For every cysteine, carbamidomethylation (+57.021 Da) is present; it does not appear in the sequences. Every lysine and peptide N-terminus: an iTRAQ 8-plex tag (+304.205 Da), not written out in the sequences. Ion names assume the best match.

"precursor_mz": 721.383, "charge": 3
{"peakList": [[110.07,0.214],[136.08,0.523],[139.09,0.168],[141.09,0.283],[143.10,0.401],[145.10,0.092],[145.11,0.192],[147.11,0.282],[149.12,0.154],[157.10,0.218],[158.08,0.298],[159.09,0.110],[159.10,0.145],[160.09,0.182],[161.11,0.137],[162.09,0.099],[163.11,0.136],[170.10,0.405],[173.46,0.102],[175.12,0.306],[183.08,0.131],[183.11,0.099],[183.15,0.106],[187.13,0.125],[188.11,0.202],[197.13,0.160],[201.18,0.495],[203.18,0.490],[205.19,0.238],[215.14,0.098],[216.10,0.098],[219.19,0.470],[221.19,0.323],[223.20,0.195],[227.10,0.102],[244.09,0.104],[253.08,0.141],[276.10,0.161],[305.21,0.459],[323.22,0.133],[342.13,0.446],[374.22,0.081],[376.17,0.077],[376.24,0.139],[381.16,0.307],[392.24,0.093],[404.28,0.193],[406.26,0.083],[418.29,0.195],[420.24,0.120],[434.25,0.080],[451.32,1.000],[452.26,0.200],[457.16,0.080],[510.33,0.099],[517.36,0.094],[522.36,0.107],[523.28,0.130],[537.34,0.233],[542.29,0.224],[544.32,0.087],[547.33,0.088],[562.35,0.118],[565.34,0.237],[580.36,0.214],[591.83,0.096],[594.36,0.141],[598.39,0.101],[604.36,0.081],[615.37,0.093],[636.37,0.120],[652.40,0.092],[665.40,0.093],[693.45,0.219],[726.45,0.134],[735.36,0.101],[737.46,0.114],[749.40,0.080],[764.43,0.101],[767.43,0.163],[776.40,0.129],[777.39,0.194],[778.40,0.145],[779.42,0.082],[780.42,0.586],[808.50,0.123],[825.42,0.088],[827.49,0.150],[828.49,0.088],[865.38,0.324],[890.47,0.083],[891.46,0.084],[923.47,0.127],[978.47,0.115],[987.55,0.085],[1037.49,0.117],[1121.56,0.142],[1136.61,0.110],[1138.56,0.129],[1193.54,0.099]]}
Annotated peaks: 136.08 -> immonium Y; 392.24 -> a1; 420.24 -> b1; 451.32 -> y1; 562.35 -> y2-H2O; 580.36 -> y2; 693.45 -> y3; 865.38 -> b6; 978.47 -> b7; 1193.54 -> b9
Assignment: DDGGSEITNYILEK
P(correct): 50%
Other possibilities: DDGGSEITNYIIEK, probability 50%
Observed mass: 2161.127 Da

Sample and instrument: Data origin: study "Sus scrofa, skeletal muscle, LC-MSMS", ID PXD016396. The sample was taken from Sus scrofa domesticus. Conditions of this sample: run type: fraction series; strain: Duroc x Landrace x Large White crossbred; material: longissimus dorsi skeletal muscle; multiplexed diets: control (1.31% lysine), lysine deficiency (0.83% lysine), lysine rescue, pooled reference; fraction: 8. The digesting enzyme was trypsin. The measurements used Orbitrap Fusion as the mass spectrometer and HCD for fragmentation.